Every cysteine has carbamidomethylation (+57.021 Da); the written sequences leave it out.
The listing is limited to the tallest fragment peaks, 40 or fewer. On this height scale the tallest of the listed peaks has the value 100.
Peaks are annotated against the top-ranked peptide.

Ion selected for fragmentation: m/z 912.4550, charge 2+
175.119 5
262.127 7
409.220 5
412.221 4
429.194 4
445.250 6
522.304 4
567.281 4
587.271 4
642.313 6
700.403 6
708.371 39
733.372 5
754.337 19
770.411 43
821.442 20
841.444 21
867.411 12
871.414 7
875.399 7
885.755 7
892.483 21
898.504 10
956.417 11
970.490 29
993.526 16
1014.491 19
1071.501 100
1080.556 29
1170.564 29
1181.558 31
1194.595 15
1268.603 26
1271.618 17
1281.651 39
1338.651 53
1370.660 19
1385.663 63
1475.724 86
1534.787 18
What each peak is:
* 175.12 = y1
* 754.34 = y6
* 867.41 = y7
* 1014.49 = y8
* 1071.50 = y9
* 1170.56 = y10
* 1271.62 = y11
* 1385.66 = y12
ID: NGAPVNTVGFLSAEEYR
Conf.: very strong, 99%
Molecular formula: C80H122N22O27 | Precursor mass error: +5.7 ppm | Bonds covered: 8 of 16 | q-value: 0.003 | Observed mass: 1822.895 Da

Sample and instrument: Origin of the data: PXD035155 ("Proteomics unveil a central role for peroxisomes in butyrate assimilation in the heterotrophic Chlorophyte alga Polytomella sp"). The sample derives from Polytomella sp. SAG 198.80. Total cell proteins stacked in 12% SDS-PAGE, in-gel trypsin digestion; nanoLC-MS/MS on Ultimate 3000 RSLCnano with C18 column (80 min gradient) and Q Exactive HF; label-free MS1 quantification. Experimental condition: strain: SAG 198.80; material: cells; medium: HBP medium with butyrate (1 gC/L); time: exponential growth phase. Peptides were generated by digestion with trypsin. Instrument | Q Exactive HF.